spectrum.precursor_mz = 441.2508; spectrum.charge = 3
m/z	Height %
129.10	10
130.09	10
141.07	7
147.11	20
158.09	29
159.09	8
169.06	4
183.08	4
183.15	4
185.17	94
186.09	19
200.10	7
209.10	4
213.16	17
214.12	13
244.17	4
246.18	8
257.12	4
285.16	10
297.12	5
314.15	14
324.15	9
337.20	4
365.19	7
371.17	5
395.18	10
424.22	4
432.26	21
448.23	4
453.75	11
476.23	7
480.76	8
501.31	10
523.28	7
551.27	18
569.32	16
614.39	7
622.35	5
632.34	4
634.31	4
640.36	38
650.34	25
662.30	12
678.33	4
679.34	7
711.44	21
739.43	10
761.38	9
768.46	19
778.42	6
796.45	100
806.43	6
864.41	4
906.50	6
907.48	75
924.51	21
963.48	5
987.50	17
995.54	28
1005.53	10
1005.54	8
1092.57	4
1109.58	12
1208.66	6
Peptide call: LVNAQGVAHWVK
Assignment confidence: firm
Next best: n/a
PTMs: none
Chemical formula: C61H96N18O15
Mass error: +0.2 ppm
Matched intensity: 69%
Backbone bonds with an ion: 11 of 11
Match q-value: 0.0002
Protein's organism: Trichoplusia ni
Annotated peaks: y7 796.45; a2 185.17; y8-NH3 907.48; y5 640.36; internal NA-CO 158.09; y9 995.54; y3 432.26; y8 924.51; y1 147.11; internal NA 186.09; b2 213.16; y4 569.32; internal NAQ 314.15; internal VN 214.12; y10 1109.58; y1-NH3 130.09; internal AHW 395.18; y1-H2O 129.10; internal VNA 285.16; y6 739.43; internal HW 324.15; imm W 159.09; y2 246.18; internal AQ 200.10; internal GVAH 365.19; y11 1208.66; internal NAQG 371.17; internal AQG 257.12; y10-NH3 1092.57; internal AH 209.10

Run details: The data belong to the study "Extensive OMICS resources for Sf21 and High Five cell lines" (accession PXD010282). The study's record names Spodoptera frugiperda and Trichoplusia ni. The peptides come from proteins digested with trypsin. Fragment peaks have been charge-reduced to 1+ wherever their charge could be determined.